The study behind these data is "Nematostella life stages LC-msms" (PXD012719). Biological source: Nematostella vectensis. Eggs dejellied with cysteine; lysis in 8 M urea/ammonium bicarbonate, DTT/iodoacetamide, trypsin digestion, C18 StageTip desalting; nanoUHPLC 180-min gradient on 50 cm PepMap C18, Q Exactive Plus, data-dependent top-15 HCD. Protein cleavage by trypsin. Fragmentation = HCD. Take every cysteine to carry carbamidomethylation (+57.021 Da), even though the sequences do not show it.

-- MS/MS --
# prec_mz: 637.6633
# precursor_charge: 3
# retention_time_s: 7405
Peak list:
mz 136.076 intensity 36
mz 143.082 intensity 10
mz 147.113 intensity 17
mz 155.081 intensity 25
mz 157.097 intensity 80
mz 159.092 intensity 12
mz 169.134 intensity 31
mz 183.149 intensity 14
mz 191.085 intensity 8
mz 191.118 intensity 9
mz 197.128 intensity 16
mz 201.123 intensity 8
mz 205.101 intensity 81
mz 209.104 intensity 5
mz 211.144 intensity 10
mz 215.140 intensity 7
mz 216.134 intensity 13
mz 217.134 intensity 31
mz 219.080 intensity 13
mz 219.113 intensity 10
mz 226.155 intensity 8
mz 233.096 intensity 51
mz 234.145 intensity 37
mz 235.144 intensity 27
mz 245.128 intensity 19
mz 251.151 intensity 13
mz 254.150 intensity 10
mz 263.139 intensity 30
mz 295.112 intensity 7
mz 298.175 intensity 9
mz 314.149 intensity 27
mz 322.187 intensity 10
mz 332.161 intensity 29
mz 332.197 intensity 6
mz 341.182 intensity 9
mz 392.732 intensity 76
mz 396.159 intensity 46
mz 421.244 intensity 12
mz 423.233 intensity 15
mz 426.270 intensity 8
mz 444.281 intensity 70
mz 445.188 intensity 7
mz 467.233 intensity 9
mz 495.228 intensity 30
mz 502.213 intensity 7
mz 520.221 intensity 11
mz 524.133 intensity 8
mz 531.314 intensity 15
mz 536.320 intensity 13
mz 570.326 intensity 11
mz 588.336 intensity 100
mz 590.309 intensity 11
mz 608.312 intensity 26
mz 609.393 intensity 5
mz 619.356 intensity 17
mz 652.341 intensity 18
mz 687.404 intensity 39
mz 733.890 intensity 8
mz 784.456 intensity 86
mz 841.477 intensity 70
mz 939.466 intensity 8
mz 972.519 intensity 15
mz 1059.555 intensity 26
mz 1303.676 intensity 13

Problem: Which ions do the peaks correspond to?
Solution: Y immonium 136.076, y1 147.113, internal-GP 155.081, internal-VG 157.097, internal-PV-CO 169.134, internal-LP-CO 183.149, internal-SM-CO 191.085, internal-PV 197.128, internal-IS 201.123, a2 205.101, internal-LP 211.144, y2-H2O 216.134, internal-PF-CO 217.134, internal-SM 219.080, b2 233.096, y2 234.145, internal-YV-CO 235.144, internal-PF 245.128, internal-GPV 254.150, internal-YV 263.139, internal-MY 295.112, internal-SPI 298.175, internal-PFS-H2O 314.149, internal-PFS 332.161, internal-PVGS 341.182, y8++ 392.732, b3 396.159, y9++ 421.244, y4-H2O 426.270, y4 444.281, a4 467.233, b4 495.228, internal-PFSMG 520.221, y5 531.314, y6-H2O 570.326, y6 588.336, b5 608.312, y13++ 652.341, y7 687.404, y8 784.456, y9 841.477, b8 939.466, y10 972.519, y11 1059.555, y13 1303.676

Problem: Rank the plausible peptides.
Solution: TMYVLPFSMGPVGSPISK
ID confidence: near certain
Also possible: none in contention